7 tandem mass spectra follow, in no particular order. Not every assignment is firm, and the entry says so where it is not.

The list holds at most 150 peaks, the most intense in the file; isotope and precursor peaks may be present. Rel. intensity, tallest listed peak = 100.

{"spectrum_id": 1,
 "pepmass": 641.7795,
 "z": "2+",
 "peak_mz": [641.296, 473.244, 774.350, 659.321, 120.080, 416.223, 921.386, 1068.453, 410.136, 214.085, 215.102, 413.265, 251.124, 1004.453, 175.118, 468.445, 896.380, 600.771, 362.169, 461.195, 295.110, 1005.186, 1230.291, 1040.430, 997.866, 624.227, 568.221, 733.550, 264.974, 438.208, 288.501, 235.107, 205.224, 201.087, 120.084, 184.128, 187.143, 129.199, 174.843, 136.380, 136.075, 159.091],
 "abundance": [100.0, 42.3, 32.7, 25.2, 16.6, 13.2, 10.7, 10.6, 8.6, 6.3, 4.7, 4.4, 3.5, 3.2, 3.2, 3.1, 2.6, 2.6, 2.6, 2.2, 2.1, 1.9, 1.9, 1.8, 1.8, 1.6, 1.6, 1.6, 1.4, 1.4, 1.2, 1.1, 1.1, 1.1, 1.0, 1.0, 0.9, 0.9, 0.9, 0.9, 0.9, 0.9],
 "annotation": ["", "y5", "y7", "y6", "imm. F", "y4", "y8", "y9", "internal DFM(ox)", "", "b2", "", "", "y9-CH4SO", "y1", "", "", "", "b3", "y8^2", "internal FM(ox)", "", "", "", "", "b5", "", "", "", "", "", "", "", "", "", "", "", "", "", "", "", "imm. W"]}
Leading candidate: VDFM(ox)DWGPGSR (99%)
Modified residues: oxidation on M4
Bond coverage: 7 of 10
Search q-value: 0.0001

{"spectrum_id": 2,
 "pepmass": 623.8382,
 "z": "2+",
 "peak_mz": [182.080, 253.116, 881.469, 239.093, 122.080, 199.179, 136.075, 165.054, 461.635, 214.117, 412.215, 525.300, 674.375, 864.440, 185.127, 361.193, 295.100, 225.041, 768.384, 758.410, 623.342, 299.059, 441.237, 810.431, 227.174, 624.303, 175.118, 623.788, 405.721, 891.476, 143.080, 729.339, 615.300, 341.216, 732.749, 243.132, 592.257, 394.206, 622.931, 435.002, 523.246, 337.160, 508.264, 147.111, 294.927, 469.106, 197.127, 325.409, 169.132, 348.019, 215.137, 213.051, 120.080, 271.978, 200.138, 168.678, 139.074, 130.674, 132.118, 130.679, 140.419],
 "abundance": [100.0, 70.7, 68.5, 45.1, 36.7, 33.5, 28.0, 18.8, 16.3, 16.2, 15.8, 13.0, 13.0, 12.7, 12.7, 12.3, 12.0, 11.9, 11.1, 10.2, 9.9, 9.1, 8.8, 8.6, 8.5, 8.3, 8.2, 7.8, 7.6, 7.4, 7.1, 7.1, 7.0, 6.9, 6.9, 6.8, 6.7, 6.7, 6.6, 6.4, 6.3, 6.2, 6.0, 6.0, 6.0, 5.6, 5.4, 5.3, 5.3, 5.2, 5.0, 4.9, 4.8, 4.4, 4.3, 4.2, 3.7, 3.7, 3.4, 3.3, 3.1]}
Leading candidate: no confident match

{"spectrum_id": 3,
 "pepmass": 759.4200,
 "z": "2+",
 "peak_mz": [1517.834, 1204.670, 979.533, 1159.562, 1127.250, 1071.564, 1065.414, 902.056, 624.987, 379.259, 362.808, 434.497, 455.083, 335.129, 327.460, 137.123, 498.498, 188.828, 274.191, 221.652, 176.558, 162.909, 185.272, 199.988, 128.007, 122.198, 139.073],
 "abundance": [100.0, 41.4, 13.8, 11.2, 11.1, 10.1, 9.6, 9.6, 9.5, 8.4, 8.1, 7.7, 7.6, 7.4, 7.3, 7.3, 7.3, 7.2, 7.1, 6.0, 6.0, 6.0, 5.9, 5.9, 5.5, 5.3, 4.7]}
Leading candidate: unknown

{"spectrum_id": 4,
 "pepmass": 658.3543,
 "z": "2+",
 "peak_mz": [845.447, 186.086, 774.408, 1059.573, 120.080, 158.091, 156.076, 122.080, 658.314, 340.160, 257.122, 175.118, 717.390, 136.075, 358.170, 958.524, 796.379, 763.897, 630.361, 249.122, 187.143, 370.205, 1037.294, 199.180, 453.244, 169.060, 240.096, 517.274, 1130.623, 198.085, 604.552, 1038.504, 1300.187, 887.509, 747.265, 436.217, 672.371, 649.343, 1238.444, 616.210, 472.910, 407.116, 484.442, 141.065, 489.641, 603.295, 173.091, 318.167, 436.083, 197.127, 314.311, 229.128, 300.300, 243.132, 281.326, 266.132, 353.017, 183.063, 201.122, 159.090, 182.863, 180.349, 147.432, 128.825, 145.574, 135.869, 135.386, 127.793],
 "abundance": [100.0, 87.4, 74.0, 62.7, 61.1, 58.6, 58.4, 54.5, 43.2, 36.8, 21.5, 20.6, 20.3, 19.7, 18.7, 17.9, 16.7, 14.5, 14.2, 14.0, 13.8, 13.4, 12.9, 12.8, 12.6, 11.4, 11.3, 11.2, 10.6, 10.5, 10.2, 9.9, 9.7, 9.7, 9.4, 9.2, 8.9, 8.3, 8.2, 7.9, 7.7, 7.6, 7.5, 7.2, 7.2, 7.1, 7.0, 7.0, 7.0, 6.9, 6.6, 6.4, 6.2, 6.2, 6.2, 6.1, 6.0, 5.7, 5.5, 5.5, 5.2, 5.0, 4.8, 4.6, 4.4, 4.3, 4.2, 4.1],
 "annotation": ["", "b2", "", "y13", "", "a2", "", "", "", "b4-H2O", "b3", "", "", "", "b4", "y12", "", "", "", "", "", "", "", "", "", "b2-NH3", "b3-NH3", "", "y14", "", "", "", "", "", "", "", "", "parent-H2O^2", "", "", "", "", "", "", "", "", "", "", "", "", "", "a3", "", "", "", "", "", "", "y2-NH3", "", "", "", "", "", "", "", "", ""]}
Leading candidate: NAATAVGGAAASVGAK (45%); anything else (55%)

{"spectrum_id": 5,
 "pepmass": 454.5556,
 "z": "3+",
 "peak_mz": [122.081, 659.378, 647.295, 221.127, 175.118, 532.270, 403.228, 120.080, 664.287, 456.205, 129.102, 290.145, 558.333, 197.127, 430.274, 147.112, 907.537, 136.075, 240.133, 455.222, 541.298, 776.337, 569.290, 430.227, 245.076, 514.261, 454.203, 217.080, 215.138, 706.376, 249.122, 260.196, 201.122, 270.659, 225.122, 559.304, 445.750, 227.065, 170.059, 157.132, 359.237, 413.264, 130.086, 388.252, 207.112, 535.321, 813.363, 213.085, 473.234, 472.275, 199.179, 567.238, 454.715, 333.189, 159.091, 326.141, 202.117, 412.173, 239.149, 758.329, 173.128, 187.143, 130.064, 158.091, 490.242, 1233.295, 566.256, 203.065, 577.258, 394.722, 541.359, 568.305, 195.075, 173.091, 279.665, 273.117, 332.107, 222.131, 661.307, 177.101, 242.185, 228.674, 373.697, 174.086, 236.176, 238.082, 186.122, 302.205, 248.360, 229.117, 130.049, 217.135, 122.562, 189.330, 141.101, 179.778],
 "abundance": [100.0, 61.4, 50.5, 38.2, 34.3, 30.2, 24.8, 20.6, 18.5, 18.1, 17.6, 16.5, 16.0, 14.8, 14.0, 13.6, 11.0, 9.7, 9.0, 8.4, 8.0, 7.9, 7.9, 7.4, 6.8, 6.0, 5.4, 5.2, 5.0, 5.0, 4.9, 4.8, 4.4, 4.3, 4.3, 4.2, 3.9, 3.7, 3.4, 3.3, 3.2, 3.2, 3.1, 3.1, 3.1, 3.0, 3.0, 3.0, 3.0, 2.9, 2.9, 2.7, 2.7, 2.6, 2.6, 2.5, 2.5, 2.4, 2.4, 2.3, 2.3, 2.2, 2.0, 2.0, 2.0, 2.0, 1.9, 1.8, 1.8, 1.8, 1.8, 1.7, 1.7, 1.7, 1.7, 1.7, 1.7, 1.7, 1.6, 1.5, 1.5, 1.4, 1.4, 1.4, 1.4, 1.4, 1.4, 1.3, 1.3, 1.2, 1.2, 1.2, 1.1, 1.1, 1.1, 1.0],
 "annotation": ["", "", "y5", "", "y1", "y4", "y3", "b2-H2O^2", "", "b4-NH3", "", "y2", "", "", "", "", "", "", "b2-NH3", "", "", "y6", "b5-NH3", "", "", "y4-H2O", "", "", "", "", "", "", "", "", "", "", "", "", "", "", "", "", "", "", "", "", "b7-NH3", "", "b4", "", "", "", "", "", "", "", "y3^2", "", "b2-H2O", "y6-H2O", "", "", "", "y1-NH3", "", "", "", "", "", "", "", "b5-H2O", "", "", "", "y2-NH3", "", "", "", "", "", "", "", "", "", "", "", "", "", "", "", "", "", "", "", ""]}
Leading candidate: QKTDLEDELDR (99%)
Modified residues: none
Bond coverage: 7 of 10
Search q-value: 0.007

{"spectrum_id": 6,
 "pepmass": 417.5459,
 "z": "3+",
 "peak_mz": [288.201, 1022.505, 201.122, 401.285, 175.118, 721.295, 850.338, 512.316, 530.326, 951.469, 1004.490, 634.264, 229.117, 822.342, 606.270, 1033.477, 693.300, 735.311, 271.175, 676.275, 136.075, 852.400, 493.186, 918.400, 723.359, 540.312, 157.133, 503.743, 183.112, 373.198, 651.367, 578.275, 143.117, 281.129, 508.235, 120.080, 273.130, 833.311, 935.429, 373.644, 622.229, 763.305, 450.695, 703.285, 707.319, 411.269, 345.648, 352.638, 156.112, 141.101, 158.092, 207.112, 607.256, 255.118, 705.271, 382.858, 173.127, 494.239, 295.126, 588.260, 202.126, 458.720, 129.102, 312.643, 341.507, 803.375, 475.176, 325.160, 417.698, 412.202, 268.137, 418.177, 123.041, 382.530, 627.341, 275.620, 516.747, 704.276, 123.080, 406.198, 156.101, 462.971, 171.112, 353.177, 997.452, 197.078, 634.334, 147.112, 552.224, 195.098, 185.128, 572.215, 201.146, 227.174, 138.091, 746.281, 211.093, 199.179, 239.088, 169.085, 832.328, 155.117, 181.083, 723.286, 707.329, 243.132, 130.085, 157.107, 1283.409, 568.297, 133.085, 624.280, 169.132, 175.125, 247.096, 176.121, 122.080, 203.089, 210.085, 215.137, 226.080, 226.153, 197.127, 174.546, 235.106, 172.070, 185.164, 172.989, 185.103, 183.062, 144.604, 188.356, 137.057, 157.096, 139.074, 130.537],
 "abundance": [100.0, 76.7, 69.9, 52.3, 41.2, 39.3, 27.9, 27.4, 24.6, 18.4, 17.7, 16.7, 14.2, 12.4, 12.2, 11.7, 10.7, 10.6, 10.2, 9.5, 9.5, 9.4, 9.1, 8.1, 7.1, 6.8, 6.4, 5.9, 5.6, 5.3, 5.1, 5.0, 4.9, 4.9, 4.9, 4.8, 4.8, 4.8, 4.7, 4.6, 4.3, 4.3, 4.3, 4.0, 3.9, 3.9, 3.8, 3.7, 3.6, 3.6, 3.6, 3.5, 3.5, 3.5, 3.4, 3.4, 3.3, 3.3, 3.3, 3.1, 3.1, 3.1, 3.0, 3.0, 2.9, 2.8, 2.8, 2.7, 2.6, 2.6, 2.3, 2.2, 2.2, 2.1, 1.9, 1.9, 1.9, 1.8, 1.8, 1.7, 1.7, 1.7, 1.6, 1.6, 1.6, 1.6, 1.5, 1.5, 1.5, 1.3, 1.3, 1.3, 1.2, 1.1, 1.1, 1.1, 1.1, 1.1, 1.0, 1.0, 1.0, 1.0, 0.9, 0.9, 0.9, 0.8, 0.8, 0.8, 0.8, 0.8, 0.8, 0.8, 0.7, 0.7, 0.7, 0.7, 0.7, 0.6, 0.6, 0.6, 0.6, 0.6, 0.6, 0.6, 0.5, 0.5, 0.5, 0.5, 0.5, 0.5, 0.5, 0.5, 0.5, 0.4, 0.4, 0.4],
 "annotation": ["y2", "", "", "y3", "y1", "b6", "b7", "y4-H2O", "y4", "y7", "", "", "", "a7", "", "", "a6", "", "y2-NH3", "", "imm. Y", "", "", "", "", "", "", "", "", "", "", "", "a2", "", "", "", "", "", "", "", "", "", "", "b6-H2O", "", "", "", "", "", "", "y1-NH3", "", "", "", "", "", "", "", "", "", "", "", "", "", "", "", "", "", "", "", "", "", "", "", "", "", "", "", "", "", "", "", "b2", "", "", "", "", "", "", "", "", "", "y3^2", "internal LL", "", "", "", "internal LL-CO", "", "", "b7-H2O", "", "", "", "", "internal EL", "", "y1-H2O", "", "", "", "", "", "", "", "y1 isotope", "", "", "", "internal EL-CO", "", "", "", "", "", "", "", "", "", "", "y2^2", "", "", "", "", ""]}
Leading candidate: IGEYEEELLR (80%); anything else (20%)

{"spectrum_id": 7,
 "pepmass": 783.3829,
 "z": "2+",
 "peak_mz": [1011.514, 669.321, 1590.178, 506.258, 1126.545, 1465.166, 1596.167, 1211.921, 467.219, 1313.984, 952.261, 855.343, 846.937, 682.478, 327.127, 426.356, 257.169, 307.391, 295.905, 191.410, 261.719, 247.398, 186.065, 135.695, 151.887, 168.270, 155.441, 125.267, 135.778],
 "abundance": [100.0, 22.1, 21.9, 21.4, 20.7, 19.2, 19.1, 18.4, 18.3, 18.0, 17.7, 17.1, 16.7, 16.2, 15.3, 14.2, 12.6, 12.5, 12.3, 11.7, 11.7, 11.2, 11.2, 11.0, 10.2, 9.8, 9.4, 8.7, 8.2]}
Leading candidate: not identified

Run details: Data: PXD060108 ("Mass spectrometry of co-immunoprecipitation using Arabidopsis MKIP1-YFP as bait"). The specimen is from Arabidopsis thaliana. Digestion enzyme: trypsin. Spectra from Q Exactive. Where isotope peaks gave a fragment's charge, it was converted to its singly charged m/z.